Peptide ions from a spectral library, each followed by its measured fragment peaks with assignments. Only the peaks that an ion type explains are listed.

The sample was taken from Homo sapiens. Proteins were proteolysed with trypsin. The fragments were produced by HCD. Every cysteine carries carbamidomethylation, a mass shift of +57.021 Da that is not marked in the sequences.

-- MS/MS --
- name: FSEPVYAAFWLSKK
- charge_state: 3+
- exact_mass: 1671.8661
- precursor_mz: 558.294
MZ	Abund	ion
120.080	1.000	immonium F
129.102	0.335	y1-H2O
130.086	0.080	y1-NH3
136.075	0.425	immonium Y
147.112	0.159	y1
159.091	0.391	immonium W
169.133	0.228	internal PV-CO
197.128	0.222	internal PV
201.123	0.072	internal LS
207.112	0.284	a2
216.134	0.124	internal SK
217.097	0.135	b2-H2O
235.107	0.117	b2
275.207	0.107	y2
334.152	0.096	internal FW
346.136	0.069	b3-H2O
360.190	0.094	internal PVY
362.238	0.212	y3
475.324	0.193	y4
542.260	0.038	b5-H2O
808.470	0.116	y6
879.501	0.085	y7
950.548	0.135	y8
1113.606	0.175	y9
Certainty: secure, 99%

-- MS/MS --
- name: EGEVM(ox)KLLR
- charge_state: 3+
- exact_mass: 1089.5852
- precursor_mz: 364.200
MZ	Abund	ion
158.092	0.081	y1-NH3
169.060	0.352	b2-H2O
175.119	0.798	y1
265.193	0.262	y4(2+)
288.203	0.975	y2
298.103	0.219	b3-H2O
306.713	0.476	y5-CH4SO(2+)
338.712	0.681	y5(2+)
356.245	0.259	y6-CH4SO(2+)
388.246	0.352	y6(2+)
397.170	0.117	b4-H2O
401.286	1.000	y3
443.762	0.366	y7-H2O(2+)
449.279	0.117	y8-CH4SO(2+)
481.281	0.113	y8(2+)
529.381	0.539	y4
612.417	0.236	y5-CH4SO
Certainty: probable, 90%

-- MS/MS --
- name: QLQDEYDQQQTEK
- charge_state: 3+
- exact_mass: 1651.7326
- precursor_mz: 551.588
MZ	Abund	ion
101.072	0.220	a1
102.056	0.159	immonium E
129.102	0.119	y1-H2O
130.087	0.086	y1-NH3
136.076	1.000	immonium Y
147.113	0.200	y1
214.155	0.050	a2
217.082	0.062	internal DE-CO
225.124	0.105	b2-NH3
227.067	0.058	internal DE-H2O
242.150	0.065	b2
244.094	0.162	internal QD
245.076	0.146	internal DE
258.146	0.059	y2-H2O
276.156	0.067	y2
279.098	0.166	internal YD
352.198	0.058	b3-H2O
353.183	0.133	b3-NH3
355.126	0.049	internal QDE-H2O
370.210	0.076	b3
372.187	0.073	y6-H2O(2+)
373.135	0.113	internal QDE
377.203	0.183	y3
467.227	0.151	b4-H2O
468.211	0.137	b4-NH3
485.235	0.058	b4
487.250	0.050	y4-H2O
488.236	0.121	y4-NH3
505.265	0.119	y4
596.267	0.151	b5-H2O
614.281	0.207	b5
616.295	0.156	y5-NH3
633.320	0.141	y5
744.355	0.172	y6-NH3
761.380	0.111	y6
859.382	0.049	y7-NH3
876.407	0.112	y7
Certainty: secure, 99%

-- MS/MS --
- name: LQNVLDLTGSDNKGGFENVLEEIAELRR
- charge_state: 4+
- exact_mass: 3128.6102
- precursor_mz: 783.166
MZ	Abund	ion
101.072	0.059	immonium Q
120.082	0.208	immonium F
175.120	0.171	y1
186.125	0.399	internal KG
201.125	0.060	internal LD-CO
214.120	0.273	internal NV
222.658	0.057	y3(2+)
225.125	0.399	b2-NH3
229.120	0.120	internal LD
242.151	0.955	b2
327.204	0.102	internal NVL
356.194	0.391	b3
427.269	0.143	a4
438.240	0.061	b4-NH3
442.234	0.122	internal NVLD
455.265	0.224	b4
745.053	0.224	y20(3+)
778.730	0.161	y21(3+)
816.426	0.227	y22(3+)
837.942	0.052	y14(2+)
854.772	0.473	y23(3+)
855.104	0.949	y23(3+) M+1
866.463	0.381	y15(2+)
892.466	1.000	y24(3+)
925.498	0.217	y25(3+)
963.508	0.894	y26(3+)
987.528	0.172	y17(2+)
1045.039	0.052	y18(2+)
1088.564	0.115	y19(2+)
1117.073	0.260	y20(2+)
1167.597	0.286	y21(2+)
1224.130	0.110	y22(2+)
1224.642	0.187	y22(2+) M+1
1281.637	0.131	y23(2+)
1338.182	0.136	y24(2+)
Certainty: secure, 99%

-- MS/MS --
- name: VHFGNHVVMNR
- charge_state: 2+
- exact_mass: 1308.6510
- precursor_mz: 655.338
MZ	Abund	ion
110.072	0.182	immonium H
175.120	0.115	y1
209.141	0.178	a2
237.136	0.866	b2
257.142	0.056	internal HF-CO
272.138	0.017	y2-NH3
285.137	0.104	internal HF
289.165	0.044	y2
366.195	0.040	b3-H2O
384.206	0.292	b3
420.205	0.078	y3
441.228	0.015	b4
456.204	0.054	internal HFGN
463.738	0.035	y8(2+)
519.276	0.158	y4
527.277	0.049	a5
528.758	0.052	y9-NH3(2+)
529.259	0.052	y9-NH3(2+) M+1
537.273	0.349	y9(2+)
555.270	0.110	b5
597.291	0.084	y10-NH3(2+)
605.803	0.490	y10(2+)
618.343	0.146	y5
646.330	0.043	p-H2O(2+)
646.826	0.101	p-NH3(2+)
664.336	0.017	a6
692.333	0.071	b6
755.406	0.158	y6
763.410	0.037	a7
791.399	0.068	b7
869.450	0.093	y7
890.478	0.066	b8
909.447	0.056	y8-NH3
926.469	0.559	y8
1056.519	0.090	y9-NH3
1073.539	1.000	y9
Certainty: secure, 99%